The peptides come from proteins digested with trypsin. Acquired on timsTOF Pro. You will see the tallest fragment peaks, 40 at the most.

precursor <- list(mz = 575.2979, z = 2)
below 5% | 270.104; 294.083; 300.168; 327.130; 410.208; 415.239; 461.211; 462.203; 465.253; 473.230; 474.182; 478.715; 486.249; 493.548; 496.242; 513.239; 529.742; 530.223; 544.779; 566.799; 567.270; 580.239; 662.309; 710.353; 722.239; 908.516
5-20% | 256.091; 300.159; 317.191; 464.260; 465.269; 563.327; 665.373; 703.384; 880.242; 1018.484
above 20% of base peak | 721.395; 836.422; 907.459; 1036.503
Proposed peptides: {"IEADGTVFAAR": "99%"}
PTMs: none; Elemental formula: C50H80N14O17; Mass error: -1.2 ppm; Backbone bonds with an ion: 7 of 10; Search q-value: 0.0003; Order not fixed by the main ion series: G5-T6, A9-R11
What each peak is: y3 (317.19), y4 (464.26), y5 (563.33), y7 (721.40), y8 (836.42), y9 (907.46), y10 (1036.50), y3-NH3 (300.17), y7-H2O (703.38), y10-H2O (1018.48)